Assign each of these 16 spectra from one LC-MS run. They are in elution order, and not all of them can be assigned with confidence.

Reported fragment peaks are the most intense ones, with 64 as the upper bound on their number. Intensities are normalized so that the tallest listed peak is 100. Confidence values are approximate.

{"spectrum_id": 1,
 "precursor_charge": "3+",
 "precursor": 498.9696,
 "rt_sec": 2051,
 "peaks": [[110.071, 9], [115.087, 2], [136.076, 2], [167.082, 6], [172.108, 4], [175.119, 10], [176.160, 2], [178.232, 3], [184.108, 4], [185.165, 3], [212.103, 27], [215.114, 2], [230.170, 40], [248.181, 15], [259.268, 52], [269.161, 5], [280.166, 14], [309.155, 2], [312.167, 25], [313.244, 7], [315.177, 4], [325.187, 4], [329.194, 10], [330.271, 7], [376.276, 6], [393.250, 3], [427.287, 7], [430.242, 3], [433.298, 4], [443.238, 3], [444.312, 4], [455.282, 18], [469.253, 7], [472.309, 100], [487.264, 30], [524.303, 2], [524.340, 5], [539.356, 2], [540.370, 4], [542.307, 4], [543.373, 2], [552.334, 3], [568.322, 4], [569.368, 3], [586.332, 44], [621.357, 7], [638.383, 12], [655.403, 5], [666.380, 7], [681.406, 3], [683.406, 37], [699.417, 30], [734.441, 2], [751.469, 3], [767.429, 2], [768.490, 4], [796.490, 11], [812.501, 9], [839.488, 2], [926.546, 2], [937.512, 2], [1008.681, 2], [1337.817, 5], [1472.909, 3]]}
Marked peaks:
175.12 y1
329.19 y3
430.24 y4
487.26 y5
586.33 y6
699.42 y7
812.50 y8
926.55 y9
472.31 b2
569.37 b3
683.41 b4
796.49 b5
215.11 y2-NH3
312.17 y3-NH3
469.25 y5-H2O
568.32 y6-H2O
681.41 y7-H2O
552.33 b3-NH3
666.38 b4-NH3
330.27 a1
444.31 a2
768.49 a5
184.11 internal NP-CO
212.10 internal NP
325.19 internal PNI
230.17 cleaved tag
Leading candidate: K[+229.1629]NPNIIVGTPGR (confidence 98%)

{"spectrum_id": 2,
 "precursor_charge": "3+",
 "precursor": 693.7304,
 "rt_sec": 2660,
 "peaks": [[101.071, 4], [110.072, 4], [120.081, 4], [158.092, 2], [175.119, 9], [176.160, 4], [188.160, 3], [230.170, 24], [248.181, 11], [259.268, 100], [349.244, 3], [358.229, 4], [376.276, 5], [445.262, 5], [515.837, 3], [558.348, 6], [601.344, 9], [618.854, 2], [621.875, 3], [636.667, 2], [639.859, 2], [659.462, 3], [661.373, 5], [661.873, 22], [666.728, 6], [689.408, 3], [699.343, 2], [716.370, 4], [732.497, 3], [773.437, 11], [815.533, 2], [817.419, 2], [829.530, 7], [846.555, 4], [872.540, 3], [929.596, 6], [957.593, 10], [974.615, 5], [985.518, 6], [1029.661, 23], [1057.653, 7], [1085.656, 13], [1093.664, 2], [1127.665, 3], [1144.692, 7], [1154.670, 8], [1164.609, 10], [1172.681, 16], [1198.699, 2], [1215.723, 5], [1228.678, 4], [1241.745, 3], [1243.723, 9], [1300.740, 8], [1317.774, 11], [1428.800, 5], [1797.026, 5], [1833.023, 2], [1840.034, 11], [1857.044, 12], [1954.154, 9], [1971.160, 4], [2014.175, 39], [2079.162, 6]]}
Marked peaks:
175.12 y1
732.50 y4
1093.66 y7
358.23 b1
445.26 b2
558.35 b3
773.44 b5
985.52 b7
158.09 y1-NH3
815.53 y5-CH4SO
1029.66 y7-CH4SO
1144.69 y8-CH4SO
1241.75 y9-CH4SO
101.07 imm. Q
230.17 cleaved tag
Leading candidate: [+229.1629]-QSITNPN[+0.9840]TIM[+15.9949]SIK[+229.1629]R via the M+1 peak (confidence 65%)

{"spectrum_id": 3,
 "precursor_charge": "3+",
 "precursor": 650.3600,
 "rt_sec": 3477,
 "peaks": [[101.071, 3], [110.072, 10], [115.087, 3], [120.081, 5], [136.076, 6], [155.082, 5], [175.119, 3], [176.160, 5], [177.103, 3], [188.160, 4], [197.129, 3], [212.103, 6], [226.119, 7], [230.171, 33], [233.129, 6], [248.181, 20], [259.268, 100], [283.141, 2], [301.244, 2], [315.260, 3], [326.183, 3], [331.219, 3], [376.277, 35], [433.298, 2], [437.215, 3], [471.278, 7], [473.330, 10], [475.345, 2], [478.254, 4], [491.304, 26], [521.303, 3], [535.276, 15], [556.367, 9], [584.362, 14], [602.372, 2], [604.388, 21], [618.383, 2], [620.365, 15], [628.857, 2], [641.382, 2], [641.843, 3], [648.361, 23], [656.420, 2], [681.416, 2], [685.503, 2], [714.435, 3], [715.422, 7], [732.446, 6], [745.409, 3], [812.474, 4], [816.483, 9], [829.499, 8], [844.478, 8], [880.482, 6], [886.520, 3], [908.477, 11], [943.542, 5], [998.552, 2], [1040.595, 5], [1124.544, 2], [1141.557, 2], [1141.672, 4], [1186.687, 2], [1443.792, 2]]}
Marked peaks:
376.28 y1
491.30 y2
604.39 y3
732.45 y4
829.50 y5
886.52 y6
943.54 y7
1040.60 y8
331.22 b1
478.25 b2
535.28 b3
648.36 b4
745.41 b5
908.48 b6
714.44 y4-H2O
715.42 y4-NH3
812.47 y5-NH3
471.28 b3-CH4SO
584.36 b4-CH4SO
681.42 b5-CH4SO
844.48 b6-CH4SO
998.55 b8-CH4SO
620.37 a4
880.48 a6
212.10 internal PGG
283.14 internal GPQ
437.22 internal PGGPQ
101.07 imm. Q
136.08 imm. Y
230.17 cleaved tag
Leading candidate: [+229.1629]-TM[+15.9949]GLPYPGGPQIDK[+229.1629] via the M+1 peak (confidence 99%)

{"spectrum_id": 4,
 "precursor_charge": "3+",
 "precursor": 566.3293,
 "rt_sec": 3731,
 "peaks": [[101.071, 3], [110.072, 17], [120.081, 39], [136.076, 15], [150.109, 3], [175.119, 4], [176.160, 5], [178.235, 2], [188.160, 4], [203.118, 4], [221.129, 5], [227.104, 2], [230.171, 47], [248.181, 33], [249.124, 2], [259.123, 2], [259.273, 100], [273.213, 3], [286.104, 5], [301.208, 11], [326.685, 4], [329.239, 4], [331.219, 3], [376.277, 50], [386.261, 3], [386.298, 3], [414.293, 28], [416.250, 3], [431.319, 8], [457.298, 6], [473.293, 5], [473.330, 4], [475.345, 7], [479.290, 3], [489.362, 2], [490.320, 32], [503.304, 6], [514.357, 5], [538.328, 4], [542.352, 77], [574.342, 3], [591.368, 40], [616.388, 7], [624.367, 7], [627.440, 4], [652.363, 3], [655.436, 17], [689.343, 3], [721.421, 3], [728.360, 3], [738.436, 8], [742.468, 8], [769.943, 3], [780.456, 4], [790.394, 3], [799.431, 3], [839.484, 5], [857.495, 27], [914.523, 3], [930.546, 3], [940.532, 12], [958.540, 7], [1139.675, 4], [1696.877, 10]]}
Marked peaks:
376.28 y1
490.32 y2
591.37 y3
738.44 y4
839.48 y5
301.21 b1
414.29 b2
542.35 b3
655.44 b4
742.47 b5
857.50 b6
958.54 b7
473.29 y2-NH3
574.34 y3-NH3
940.53 b7-H2O
273.21 a1
386.30 a2
514.36 a3
627.44 a4
930.55 a7
221.13 internal TF-CO
249.12 internal TF
101.07 imm. Q
120.08 imm. F
230.17 cleaved tag
Leading candidate: [+229.1629]-AIQISN[+0.9840]TFTNK[+229.1629] via the M+1 peak (confidence 90%)

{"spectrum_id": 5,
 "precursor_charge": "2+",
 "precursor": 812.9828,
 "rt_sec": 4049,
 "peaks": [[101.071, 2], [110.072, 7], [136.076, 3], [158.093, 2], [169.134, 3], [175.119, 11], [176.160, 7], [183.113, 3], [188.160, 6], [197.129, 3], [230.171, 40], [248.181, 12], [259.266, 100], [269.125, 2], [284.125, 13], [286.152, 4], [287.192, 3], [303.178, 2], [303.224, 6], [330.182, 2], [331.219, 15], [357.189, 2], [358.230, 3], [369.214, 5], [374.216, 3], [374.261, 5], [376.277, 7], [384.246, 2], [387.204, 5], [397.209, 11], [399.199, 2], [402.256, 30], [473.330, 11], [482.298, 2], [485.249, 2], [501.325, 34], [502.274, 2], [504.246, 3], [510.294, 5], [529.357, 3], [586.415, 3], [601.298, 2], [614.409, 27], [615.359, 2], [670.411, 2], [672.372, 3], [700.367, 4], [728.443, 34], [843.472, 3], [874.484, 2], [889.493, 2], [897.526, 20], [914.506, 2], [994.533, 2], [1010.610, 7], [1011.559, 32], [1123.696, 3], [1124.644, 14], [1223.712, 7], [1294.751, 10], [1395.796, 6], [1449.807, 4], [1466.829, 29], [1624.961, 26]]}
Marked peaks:
175.12 y1
303.18 y2
374.22 y3
502.27 y4
615.36 y5
728.44 y6
843.47 y7
914.51 y8
1011.56 y9
1124.64 y10
1223.71 y11
1294.75 y12
331.22 b1
402.26 b2
501.33 b3
614.41 b4
897.53 b7
1010.61 b8
1123.70 b9
158.09 y1-NH3
286.15 y2-NH3
357.19 y3-NH3
485.25 y4-NH3
994.53 y9-NH3
384.25 b2-H2O
303.22 a1
374.26 a2
473.33 a3
586.42 a4
1624.96 p
284.13 internal PAN[+0.9840]
397.21 internal LPAN[+0.9840]
510.29 internal PAN[+0.9840]LI
101.07 imm. Q
230.17 cleaved tag
Leading candidate: [+229.1629]-TAVLPAN[+0.9840]LIQAQR (confidence 99%)

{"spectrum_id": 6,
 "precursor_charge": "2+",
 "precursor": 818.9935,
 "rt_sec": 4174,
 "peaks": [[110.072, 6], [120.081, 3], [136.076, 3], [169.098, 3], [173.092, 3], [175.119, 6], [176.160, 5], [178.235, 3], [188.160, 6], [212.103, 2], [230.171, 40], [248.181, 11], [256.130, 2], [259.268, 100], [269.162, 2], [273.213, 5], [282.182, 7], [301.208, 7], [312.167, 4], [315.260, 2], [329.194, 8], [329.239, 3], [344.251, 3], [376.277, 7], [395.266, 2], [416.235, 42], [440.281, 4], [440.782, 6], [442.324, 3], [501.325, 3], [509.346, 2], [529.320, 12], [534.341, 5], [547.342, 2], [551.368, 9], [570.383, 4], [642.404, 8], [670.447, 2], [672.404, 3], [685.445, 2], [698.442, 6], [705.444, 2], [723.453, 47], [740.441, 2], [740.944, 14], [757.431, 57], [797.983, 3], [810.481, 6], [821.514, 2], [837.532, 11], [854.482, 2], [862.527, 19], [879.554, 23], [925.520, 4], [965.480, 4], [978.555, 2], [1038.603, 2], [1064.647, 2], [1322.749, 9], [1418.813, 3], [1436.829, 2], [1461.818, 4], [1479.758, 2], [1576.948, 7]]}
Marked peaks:
175.12 y1
329.19 y3
879.55 y8
440.28 y8^2
301.21 b1
416.24 b2
529.32 b3
642.40 b4
757.43 b5
854.48 b6
925.52 b7
1038.60 b8
312.17 y3-NH3
862.53 y8-NH3
273.21 a1
501.33 a3
282.18 internal PAL
395.27 internal PALL
551.37 internal PALLR
230.17 cleaved tag
440.78 y8^2 M+1
Leading candidate: [+229.1629]-ADILDPALLRPGR via the M+1 peak (confidence 99%)

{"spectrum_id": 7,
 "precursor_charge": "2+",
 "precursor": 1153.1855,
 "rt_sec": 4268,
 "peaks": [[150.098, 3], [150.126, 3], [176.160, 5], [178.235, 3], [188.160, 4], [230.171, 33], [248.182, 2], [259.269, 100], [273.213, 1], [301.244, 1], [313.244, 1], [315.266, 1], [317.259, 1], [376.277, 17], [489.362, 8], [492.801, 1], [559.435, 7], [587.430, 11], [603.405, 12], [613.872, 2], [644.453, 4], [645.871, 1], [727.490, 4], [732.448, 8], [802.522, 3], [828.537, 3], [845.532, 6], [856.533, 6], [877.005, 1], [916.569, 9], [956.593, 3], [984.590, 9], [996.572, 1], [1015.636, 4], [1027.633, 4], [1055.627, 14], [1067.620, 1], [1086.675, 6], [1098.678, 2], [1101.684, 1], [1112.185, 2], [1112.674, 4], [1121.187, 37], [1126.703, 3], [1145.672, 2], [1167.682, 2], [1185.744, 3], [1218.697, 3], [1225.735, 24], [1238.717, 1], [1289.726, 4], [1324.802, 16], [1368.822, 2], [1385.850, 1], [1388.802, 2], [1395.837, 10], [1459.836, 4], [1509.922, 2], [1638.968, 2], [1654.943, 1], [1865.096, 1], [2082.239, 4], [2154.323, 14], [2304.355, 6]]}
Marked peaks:
376.28 y1
489.36 y2
603.41 y3
732.45 y4
845.53 y5
916.57 y6
1015.64 y7
1086.68 y8
1185.74 y9
587.43 b1
644.45 b2
1218.70 b7
1289.73 b8
1388.80 b9
1459.84 b10
727.49 b3-CH4SO
856.53 b4-CH4SO
984.59 b5-CH4SO
1055.63 b6-CH4SO
1225.74 b8-CH4SO
1324.80 b9-CH4SO
1395.84 b10-CH4SO
1865.10 b14-CH4SO
559.44 a1
2304.36 p
230.17 cleaved tag
Leading candidate: [+229.1629]-K[+229.1629]GM[+15.9949]EQAVAVAIENLK[+229.1629] via the M+1 peak (confidence 99%)

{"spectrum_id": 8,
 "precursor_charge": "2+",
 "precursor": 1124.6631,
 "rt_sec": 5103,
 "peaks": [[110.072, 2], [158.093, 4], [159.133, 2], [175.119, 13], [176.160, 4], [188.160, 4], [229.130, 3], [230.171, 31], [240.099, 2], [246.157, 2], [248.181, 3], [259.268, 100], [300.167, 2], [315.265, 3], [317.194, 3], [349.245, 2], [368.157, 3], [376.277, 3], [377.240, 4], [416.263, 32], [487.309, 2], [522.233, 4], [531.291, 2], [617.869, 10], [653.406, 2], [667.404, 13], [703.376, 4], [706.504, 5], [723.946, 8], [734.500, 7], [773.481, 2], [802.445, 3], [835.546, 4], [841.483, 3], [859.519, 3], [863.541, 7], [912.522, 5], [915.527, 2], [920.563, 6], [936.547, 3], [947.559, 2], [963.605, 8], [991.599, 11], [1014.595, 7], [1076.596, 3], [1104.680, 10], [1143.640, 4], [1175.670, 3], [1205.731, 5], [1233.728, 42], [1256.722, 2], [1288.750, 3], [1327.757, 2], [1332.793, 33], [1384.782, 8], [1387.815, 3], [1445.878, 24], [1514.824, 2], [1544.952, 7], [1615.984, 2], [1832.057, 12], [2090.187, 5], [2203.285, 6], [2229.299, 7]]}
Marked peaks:
175.12 y1
246.16 y2
317.19 y3
416.26 y4
531.29 y5
703.38 y7
802.45 y8
915.53 y9
1014.60 y10
1143.64 y11
1256.72 y12
1327.76 y13
1384.78 y14
377.24 b1
734.50 b2
863.54 b3
920.56 b4
991.60 b5
1104.68 b6
1233.73 b7
1332.79 b8
1445.88 b9
1544.95 b10
1615.98 b11
1832.06 b13
158.09 y1-NH3
229.13 y2-NH3
300.17 y3-NH3
349.25 a1
706.50 a2
835.55 a3
963.61 a5
1205.73 a7
487.31 internal K[+229.1629]E
230.17 cleaved tag
Leading candidate: [+229.1629]-FK[+229.1629]EGAIEVLVATDVAAR via the M+1 peak (confidence 99%)

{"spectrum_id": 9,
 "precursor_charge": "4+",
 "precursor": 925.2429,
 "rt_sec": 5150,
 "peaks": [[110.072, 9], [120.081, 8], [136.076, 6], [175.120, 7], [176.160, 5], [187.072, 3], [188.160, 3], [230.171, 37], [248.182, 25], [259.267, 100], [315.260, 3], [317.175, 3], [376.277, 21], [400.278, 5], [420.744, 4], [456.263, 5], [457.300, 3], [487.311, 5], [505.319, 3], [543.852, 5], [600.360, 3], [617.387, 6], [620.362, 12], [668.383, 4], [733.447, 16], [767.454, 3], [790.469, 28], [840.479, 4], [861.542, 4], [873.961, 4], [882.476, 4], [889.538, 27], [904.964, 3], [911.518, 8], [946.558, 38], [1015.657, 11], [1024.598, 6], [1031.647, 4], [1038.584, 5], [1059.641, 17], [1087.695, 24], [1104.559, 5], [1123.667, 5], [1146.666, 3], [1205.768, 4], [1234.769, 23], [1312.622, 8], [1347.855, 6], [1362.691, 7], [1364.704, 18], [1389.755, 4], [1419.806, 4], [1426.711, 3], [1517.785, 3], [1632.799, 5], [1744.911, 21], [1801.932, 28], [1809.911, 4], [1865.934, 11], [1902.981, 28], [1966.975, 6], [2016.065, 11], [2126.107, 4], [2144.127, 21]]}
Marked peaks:
376.28 y1
505.32 y2
668.38 y3
767.45 y4
882.48 y5
1038.58 y6
1364.70 y10
904.96 y14^2
1865.93 y15
1966.98 y16
1104.56 y19^2
400.28 b2
457.30 b3
620.36 b4
733.45 b5
790.47 b6
889.54 b7
946.56 b8
1059.64 b9
1146.67 b10
1389.76 b13
487.31 y2-H2O
1744.91 y14-CH4SO
1801.93 y15-CH4SO
1902.98 y16-CH4SO
2016.07 y17-CH4SO
2144.13 y19-CH4SO
861.54 a7
1031.65 a9
136.08 imm. Y
230.17 cleaved tag
Leading candidate: [+229.1629]-GIGYLGVGISGGEVGALTGPSIM[+15.9949]PGGDRDVYEK[+229.1629] via the M+2 peak (confidence 98%)

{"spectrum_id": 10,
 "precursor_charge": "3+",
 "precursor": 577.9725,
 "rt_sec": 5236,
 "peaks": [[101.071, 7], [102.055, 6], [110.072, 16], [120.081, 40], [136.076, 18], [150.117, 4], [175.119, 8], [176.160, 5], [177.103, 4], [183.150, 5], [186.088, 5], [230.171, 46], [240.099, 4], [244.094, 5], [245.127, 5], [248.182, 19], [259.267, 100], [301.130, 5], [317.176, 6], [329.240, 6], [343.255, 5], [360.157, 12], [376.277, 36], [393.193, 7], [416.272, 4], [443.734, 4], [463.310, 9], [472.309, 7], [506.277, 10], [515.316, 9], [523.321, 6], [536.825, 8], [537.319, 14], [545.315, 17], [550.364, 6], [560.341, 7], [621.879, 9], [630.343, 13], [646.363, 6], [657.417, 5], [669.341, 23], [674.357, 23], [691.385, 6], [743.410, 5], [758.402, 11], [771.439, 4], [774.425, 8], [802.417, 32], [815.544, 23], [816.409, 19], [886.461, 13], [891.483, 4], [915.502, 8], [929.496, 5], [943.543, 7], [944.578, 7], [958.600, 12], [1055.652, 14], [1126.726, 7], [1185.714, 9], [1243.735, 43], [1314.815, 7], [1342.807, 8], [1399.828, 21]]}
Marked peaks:
175.12 y1
393.19 y3
506.28 y4
669.34 y5
816.41 y6
929.50 y7
329.24 b1
416.27 b2
545.32 b3
674.36 b4
802.42 b5
915.50 b6
245.13 y2-NH3
646.36 a4
774.43 a5
101.07 imm. Q
102.06 imm. E
120.08 imm. F
136.08 imm. Y
230.17 cleaved tag
Leading candidate: [+229.1629]-VSEEQLFYLMSR via the M+1 peak (confidence 99%)

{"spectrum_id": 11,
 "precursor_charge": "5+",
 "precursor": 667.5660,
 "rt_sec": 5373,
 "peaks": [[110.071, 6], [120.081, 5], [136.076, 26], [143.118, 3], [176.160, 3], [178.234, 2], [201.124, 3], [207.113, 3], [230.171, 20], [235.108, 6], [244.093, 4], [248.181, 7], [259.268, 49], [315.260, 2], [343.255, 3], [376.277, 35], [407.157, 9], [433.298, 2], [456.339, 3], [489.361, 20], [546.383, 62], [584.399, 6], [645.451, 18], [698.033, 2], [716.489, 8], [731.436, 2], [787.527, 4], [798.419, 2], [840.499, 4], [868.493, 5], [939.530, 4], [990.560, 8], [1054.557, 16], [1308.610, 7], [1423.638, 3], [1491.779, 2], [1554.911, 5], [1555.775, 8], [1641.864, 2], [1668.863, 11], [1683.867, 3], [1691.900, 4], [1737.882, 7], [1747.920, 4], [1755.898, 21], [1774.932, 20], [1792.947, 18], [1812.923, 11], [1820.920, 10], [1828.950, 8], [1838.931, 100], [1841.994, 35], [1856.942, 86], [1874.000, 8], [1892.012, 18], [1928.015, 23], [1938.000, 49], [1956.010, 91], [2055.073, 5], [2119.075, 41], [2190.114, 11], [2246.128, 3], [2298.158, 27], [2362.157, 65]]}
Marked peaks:
376.28 y1
489.36 y2
546.38 y3
645.45 y4
716.49 y5
787.53 y6
343.26 b1
456.34 b2
584.40 b3
731.44 b4
868.49 b5
939.53 b6
1054.56 b7
1555.78 b11
1668.86 b12
1755.90 b13
1856.94 b14
1956.01 b15
2119.08 b16
2190.11 b17
2362.16 b19
990.56 b7-CH4SO
1491.78 b11-CH4SO
1691.90 b13-CH4SO
1737.88 b13-H2O
1792.95 b14-CH4SO
1838.93 b14-H2O
1892.01 b15-CH4SO
1938.00 b15-H2O
2055.07 b16-CH4SO
2298.16 b19-CH4SO
315.26 a1
840.50 a5
1828.95 a14
1928.02 a15
201.12 internal IS
207.11 internal YA-CO
235.11 internal YA
244.09 internal AGD
407.16 internal YAGD
110.07 imm. H
136.08 imm. Y
230.17 cleaved tag
Leading candidate: [+229.1629]-ILQM[+15.9949]HAN[+0.9840]SREEISTVYAGDIAAAVGLK[+229.1629] via the M+1 peak (confidence 90%)

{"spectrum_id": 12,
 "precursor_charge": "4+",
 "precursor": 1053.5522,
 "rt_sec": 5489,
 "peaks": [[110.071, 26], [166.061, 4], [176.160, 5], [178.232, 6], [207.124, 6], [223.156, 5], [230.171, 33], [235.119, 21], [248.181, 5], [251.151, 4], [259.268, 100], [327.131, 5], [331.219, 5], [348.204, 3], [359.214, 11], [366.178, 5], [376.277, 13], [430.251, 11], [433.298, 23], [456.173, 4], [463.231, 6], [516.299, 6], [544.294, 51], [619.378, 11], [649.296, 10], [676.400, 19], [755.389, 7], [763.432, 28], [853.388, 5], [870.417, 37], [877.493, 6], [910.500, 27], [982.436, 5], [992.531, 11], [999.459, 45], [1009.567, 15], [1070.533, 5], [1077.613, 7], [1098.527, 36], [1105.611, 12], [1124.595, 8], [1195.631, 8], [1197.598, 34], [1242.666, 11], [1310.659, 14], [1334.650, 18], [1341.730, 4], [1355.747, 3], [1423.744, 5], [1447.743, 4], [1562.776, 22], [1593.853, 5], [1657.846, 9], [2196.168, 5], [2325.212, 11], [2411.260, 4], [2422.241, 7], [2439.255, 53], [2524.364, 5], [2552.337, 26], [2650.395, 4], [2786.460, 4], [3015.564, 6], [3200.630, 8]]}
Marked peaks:
376.28 y1
433.30 y2
619.38 y3
676.40 y4
763.43 y5
910.50 y6
1009.57 y7
1124.60 y8
1195.63 y9
1310.66 y10
1423.74 y11
1657.85 y13
359.21 b1
430.25 b2
544.29 b3
755.39 b5
870.42 b6
999.46 b7
1098.53 b8
1197.60 b9
1334.65 b10
1447.74 b11
1562.78 b12
2196.17 b15
2325.21 b16
2439.26 b17
2552.34 b18
2786.46 b20
3200.63 b24
853.39 b6-NH3
982.44 b7-NH3
2422.24 b17-NH3
331.22 a1
516.30 a3
1070.53 a8
2411.26 a17
207.12 internal PH-CO
223.16 internal HI-CO
235.12 internal PH
251.15 internal HI
327.13 internal PND
348.20 internal IPH
366.18 internal HID
456.17 internal PNDE
463.23 internal PHID
649.30 internal PHIDAD
110.07 imm. H
230.17 cleaved tag
Leading candidate: [+229.1629]-EANPNDEVVHIDLYK[+229.1629]ENIPHIDADVFSGWGK[+229.1629] via the M+2 peak (confidence 95%)

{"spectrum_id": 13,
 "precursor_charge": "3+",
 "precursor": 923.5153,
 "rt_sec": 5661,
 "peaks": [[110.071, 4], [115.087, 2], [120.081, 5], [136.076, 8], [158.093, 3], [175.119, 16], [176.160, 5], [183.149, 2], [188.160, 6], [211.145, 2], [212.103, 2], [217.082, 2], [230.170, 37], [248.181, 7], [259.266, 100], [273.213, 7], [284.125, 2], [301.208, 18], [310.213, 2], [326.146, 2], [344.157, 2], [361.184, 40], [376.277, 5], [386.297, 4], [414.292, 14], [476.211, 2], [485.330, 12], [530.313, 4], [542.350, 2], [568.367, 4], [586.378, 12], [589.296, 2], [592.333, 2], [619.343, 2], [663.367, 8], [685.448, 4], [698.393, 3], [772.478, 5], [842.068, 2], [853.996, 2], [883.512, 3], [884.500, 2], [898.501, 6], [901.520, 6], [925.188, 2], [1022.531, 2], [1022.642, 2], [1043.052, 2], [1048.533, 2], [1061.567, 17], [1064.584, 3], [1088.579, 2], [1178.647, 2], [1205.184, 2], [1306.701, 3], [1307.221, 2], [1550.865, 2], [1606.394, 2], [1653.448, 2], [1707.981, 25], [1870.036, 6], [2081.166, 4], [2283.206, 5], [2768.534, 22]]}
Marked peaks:
175.12 y1
361.18 y3
476.21 y4
589.30 y5
898.50 y8
1061.57 y9
2283.21 y18
301.21 b1
414.29 b2
485.33 b3
586.38 b4
685.45 b5
772.48 b6
901.52 b7
1064.58 b8
854.00 b12^2
1870.04 b13
158.09 y1-NH3
344.16 y3-NH3
568.37 b4-H2O
883.51 b7-H2O
273.21 a1
386.30 a2
183.15 internal PL-CO
211.15 internal PL
217.08 internal SE
310.21 internal PLV
530.31 internal GK[+229.1629]D
136.08 imm. Y
230.17 cleaved tag
Leading candidate: [+229.1629]-ALATVSEYLGK[+229.1629]DYPLVIN[+0.9840]GER via the M+1 peak (confidence 90%)

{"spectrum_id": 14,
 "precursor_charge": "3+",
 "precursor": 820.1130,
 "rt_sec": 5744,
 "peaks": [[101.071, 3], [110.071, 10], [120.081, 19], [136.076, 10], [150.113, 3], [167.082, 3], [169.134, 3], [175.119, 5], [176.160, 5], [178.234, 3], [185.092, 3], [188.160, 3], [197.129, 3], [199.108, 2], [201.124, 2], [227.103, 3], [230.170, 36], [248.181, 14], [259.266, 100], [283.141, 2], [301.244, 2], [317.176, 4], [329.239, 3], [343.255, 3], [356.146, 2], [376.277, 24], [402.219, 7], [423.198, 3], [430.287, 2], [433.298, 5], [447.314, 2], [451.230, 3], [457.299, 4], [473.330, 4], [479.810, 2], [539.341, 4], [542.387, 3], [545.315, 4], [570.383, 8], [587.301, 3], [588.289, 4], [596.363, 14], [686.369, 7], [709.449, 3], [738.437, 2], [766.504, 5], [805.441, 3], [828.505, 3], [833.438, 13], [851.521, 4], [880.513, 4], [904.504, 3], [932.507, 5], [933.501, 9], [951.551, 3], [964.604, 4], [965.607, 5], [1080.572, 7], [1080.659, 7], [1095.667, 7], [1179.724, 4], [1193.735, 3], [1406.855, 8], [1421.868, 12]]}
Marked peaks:
376.28 y1
539.34 y2
596.36 y3
709.45 y4
880.51 y6
951.55 y7
402.22 b2
587.30 b4
686.37 b5
833.44 b6
932.51 b7
805.44 a6
120.08 imm. F
136.08 imm. Y
230.17 cleaved tag
Leading candidate: [+229.1629]-GDANVFVFPSLEAGNIGYK[+229.1629] via the M+2 peak (confidence 99%)

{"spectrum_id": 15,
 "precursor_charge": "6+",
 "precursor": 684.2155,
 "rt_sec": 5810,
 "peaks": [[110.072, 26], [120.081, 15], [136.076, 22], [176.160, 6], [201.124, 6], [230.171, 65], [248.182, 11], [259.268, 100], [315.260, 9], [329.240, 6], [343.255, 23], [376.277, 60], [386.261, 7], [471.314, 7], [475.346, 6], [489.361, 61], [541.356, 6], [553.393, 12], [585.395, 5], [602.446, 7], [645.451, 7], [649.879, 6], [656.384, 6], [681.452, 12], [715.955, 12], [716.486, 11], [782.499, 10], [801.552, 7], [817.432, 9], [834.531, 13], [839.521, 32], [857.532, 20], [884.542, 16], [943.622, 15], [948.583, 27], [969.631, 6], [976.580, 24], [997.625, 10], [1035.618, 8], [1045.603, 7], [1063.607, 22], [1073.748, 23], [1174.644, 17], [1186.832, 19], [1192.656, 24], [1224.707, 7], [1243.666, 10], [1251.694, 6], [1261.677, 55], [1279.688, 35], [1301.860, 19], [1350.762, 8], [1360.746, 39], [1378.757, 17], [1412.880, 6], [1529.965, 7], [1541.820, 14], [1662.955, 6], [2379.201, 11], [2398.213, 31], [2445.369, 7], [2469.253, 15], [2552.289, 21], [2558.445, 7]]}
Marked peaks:
376.28 y1
489.36 y2
602.45 y3
716.49 y4
1073.75 y5
1186.83 y6
1301.86 y7
715.96 y8^2
1529.97 y9
2445.37 y17
2558.45 y18
343.26 b1
553.39 b3
681.45 b4
782.50 b5
839.52 b6
976.58 b7
1063.61 b8
1192.66 b9
1279.69 b10
1378.76 b11
1541.82 b12
2398.21 b19
2469.25 b20
1412.88 y8-H2O
1045.60 b8-H2O
1174.64 b9-H2O
1261.68 b10-H2O
1360.75 b11-H2O
2552.29 b21-H2O
315.26 a1
948.58 a7
1035.62 a8
1251.69 a10
1350.76 a11
201.12 internal TV
585.40 internal IK[+229.1629]N
110.07 imm. H
136.08 imm. Y
230.17 cleaved tag
Leading candidate: [+229.1629]-LPIQTGHSESVYIEIDRDDATVEDIK[+229.1629]NLLK[+229.1629] via the M+1 peak (confidence 99%)

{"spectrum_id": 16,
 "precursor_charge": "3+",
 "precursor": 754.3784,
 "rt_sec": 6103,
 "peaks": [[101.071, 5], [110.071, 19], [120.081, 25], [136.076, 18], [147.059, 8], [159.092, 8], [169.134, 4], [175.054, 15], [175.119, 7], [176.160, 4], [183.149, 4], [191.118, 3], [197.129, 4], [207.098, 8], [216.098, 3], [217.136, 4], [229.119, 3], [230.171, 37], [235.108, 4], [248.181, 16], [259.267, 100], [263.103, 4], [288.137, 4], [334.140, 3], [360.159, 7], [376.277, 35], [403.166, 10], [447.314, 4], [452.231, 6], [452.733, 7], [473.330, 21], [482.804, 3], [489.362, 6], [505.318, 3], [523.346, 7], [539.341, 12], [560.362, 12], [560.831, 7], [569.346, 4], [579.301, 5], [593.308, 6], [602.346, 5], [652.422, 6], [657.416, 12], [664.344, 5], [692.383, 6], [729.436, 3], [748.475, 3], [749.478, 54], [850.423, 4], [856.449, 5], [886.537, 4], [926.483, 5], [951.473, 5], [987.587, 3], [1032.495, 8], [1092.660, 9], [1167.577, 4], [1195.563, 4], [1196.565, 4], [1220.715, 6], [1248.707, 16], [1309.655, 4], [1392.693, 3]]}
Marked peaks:
175.12 y1
593.31 y5
664.34 y6
850.42 y7
951.47 y8
602.35 b3
452.23 b5^2
1032.50 b6
1195.56 b7
120.08 imm. F
136.08 imm. Y
159.09 imm. W
230.17 cleaved tag
452.73 b5^2 M+1
1196.57 b7 M+1
Leading candidate: [+229.1629]-TRDWDEYLTWAAEAFR via the M+2 peak (confidence 95%)

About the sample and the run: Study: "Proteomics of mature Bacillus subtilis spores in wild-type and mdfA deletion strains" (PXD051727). The specimen is from Bacillus subtilis PY79. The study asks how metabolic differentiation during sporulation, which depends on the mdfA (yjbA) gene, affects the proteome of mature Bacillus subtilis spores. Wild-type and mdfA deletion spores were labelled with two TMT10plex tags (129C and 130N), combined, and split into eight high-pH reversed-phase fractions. Sample conditions: strain: PY79; material: mature spores; extract: high pH reversed-phase peptide fraction; fraction: 5. The peptides result from digestion with trypsin. Instrument of acquisition: Orbitrap Fusion.